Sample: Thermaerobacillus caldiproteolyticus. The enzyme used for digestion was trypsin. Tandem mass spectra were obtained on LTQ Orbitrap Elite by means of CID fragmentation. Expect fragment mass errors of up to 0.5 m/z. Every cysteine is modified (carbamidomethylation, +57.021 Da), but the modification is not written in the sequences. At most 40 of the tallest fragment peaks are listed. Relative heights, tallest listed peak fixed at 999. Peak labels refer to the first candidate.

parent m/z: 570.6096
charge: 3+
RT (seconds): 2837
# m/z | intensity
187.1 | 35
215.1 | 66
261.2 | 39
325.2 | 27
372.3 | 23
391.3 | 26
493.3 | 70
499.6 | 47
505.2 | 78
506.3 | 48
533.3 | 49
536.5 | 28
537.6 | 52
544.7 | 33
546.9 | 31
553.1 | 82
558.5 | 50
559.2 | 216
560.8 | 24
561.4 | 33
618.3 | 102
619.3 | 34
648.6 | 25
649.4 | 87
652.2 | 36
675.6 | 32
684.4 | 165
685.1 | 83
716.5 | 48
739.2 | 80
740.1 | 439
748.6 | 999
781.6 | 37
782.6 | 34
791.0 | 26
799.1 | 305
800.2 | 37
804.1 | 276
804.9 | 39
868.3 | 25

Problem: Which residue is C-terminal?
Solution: K = lysine.

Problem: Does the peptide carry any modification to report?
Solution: None to report.

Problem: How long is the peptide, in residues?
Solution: 15 residues long.

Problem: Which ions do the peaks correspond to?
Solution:
| m/z | ion |
|---|---|
| 261.2 | y2+ |
| 505.2 | y4+ |
| 618.3 | y5+ |
| 868.3 | y7+ |
| 684.4 | y12++ |
| 748.6 | y13++ |
| 799.1 | y14++ |
| 215.1 | b2+ |
| 561.4 | b5+ |
| 546.9 | b10++ |
| 372.3 | y3-H2O+ |
| 325.2 | b3-H2O+ |
| 619.3 | y5+ 13C |

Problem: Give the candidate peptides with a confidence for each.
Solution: LTQAFHGSSYIDENK (almost certain)

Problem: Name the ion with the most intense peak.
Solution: The peak at m/z 748.6 is y13++: the last 13 residues (QAFHGSSYIDENK), charge 2+.